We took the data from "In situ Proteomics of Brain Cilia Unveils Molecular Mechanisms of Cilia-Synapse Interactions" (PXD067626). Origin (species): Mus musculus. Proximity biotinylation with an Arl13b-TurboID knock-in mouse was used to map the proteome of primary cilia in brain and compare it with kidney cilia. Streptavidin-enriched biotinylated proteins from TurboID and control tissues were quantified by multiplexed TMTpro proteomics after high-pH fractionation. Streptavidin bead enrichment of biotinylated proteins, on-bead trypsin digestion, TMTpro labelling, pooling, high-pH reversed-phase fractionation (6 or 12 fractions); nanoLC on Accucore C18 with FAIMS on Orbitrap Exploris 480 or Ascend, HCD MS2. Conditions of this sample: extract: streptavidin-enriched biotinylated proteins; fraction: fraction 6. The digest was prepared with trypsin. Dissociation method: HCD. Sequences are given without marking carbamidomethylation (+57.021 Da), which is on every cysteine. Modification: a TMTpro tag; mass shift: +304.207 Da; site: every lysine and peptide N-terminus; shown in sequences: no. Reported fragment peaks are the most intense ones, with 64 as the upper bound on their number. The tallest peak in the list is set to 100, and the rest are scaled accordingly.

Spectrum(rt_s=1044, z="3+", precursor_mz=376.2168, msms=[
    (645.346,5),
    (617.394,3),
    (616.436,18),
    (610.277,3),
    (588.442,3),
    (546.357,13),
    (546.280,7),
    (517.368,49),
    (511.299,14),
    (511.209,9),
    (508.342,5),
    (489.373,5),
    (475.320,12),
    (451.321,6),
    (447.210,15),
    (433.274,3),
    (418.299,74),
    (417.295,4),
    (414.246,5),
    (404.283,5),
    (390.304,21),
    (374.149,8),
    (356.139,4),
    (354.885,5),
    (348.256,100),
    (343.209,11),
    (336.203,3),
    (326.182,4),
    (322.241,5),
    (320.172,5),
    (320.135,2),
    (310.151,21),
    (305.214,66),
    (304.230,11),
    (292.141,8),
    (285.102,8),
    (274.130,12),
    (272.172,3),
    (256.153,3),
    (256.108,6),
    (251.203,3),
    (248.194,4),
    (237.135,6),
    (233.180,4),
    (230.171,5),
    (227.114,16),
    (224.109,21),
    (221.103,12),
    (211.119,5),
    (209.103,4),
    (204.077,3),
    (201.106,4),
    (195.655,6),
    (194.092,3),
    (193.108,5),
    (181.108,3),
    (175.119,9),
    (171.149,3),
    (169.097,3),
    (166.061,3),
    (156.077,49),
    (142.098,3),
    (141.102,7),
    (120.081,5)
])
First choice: IVVHM(ox)AH [0.99]
Elemental formula: C44[13C]7H84N12[15N]2O12S
Calculated monoisotopic mass: 1125.6289 Da
Precursor mass error: -0.3 ppm
Explained intensity: 55%
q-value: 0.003
Protein: Acetyl-CoA acetyltransferase, mitochondrial (Acat1, Q8QZT1)
Organism: Mus musculus
Precursor neutral mass: 1125.629 Da
Order taken from the database: none
Peak labels: y1 (156.077), y2-H2O (209.103), y4-CH4SO++ (224.109), y2 (227.114), y4++ (256.108), whole tag (305.214), y3-CH4SO (310.151), internal VVH (336.203), p-CH4SO+++ (354.885), y3-H2O (356.139), y3 (374.149), a1 (390.304), b1 (418.299), y4-CH4SO (447.210), a2 (489.373), y4 (511.209), b2 (517.368), y5-CH4SO (546.280), a3 (588.442), y5 (610.277), b3 (616.436), y6-CH4SO (645.346)